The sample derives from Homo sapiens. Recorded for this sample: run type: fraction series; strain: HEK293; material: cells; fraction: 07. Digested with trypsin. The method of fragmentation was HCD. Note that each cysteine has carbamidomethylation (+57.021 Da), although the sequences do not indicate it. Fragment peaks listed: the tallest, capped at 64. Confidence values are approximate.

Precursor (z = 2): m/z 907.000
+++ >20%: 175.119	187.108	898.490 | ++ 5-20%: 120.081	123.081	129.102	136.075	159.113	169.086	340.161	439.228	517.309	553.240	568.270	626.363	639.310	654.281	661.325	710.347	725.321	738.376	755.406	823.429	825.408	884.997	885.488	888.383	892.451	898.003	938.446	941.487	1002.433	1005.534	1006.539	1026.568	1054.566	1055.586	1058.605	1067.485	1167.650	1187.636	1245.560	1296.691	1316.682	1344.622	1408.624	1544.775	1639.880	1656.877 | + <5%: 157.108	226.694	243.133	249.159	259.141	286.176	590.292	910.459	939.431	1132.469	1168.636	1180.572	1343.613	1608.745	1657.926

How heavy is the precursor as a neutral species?
1811.985 Da, which is the difference m/z − 1.00728 multiplied by 2.

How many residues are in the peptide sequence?
Residue count: 14.

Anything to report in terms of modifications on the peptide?
None to report.

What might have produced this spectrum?
1. RLNLEEWILEQLTR: near certain, 99%

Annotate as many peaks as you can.
175.12: y1
517.31: y4
1058.61: y8
1187.64: y9
1316.68: y10
1656.88: y13
626.36: b5
755.41: b6
941.49: b7
1054.57: b8
1167.65: b9
1296.69: b10
157.11: y1-H2O
259.14: y2-NH3
1639.88: y13-NH3
738.38: b6-NH3
1026.57: a8
898.00: parent-H2O^2
898.49: parent-NH3^2
243.13: internal LE
Further peaks fit a co-eluting peptide: SVVPGGGAVEAALSIYLENYATSM[Oxidation]GSR [z=3] - b2 187.11, b3 286.18, y5 553.24, y7 725.32, y8 888.38, y9 1002.43